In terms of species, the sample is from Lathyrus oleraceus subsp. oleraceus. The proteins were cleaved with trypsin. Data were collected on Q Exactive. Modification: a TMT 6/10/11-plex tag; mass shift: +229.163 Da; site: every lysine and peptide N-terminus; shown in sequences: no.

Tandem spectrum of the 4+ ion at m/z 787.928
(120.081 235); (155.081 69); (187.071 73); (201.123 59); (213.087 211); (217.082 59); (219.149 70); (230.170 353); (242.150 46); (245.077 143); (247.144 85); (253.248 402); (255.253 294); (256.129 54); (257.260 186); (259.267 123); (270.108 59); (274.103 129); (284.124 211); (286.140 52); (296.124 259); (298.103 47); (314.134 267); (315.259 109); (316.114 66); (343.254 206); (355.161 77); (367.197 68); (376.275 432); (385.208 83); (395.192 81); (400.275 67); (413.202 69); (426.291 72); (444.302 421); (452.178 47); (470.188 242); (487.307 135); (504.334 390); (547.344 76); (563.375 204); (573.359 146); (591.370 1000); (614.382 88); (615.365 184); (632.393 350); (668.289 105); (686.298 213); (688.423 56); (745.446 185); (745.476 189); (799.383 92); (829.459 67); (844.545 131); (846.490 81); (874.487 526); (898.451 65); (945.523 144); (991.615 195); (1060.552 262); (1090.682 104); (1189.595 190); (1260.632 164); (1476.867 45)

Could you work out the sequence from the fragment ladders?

Charge 4+ and m/z 787.928 put the neutral mass of the precursor at 3147.683 Da.

From a start of water plus a proton (19.018), the y ions read from the C-terminal end:
y1 376.275: +357.257 = K(+229.16)
y2 504.334: +128.059 = Q
y3 632.393: +128.059 = Q
y4 745.476: +113.083 = L/I
y5 844.545: +99.069 = V
y6 991.615: +147.070 = F
y7 1090.682: +99.067 = V
y? 1476.867: +386.185 = a gap, not read here
From the last y ion up to MH+: 1671.82 = a gap, not read here

b series, N-terminal end first, starting from the mass of a proton (1.007):
b1 343.254: +342.247 = L/I with the terminal +229.16
b2 444.302: +101.048 = T
b3 591.370: +147.068 = F
b4 688.423: +97.053 = P
b5 745.446: +57.023 = G
b6 874.487: +129.041 = E
b7 945.523: +71.036 = A
b8 1060.552: +115.029 = D
b9 1189.595: +129.043 = E
b10 1260.632: +71.037 = A

Given the precursor mass, the b ion at 1260.632 and the y ion at 1476.867 break bonds that are 412.20 apart: a gap, not read here

What the steps support is LTFPGEADEA{412.20}{386.185}VFVLQQK; they leave the rest open. L = Leu or Ile.

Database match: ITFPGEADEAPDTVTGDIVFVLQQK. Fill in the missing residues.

The gap of 412.20 is PDTV, calculated 412.196.
The gap of 386.185 is TGDI, calculated 386.180.
The peptide's calculated mass is 3147.675 Da.

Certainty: 99%
Fragment annotation: 591.370 b3, 874.487 b6, 376.275 y1, 444.302 b2, 504.334 y2, 230.170 tag ion, 632.393 y3, 314.134 int(PDT), 1060.552 b8, 296.124 int(PDT-H2O), 470.188 int(PGEAD), 120.081 imm F, 213.087 int(PD), 284.124 int(PGE), 343.254 b1, 563.375 a3, 991.615 y6, 1189.595 b9, 745.476 y4, 745.446 b5, 615.365 y3-NH3, 1260.632 b10, 573.359 b3-H2O, 945.523 b7, 245.077 int(DE), 487.307 y2-NH3, 844.545 y5, 274.103 int(TGD), 315.259 a1, 1090.682 y7, 614.382 y3-H2O, 247.144 int(VF), 385.208 int(GDIV), 846.490 a6, 355.161 int(PGEA), 187.071 int(GE), 426.291 b2-H2O, 219.149 int(VF-CO), 155.081 int(PG), 413.202 int(PDTV), 316.114 int(EAD), 201.123 int(TV), 217.082 int(DT), 688.423 b4, 286.140 int(GDI), 298.103 int(EAD-H2O), 242.150 int(LQ), 1476.867 y11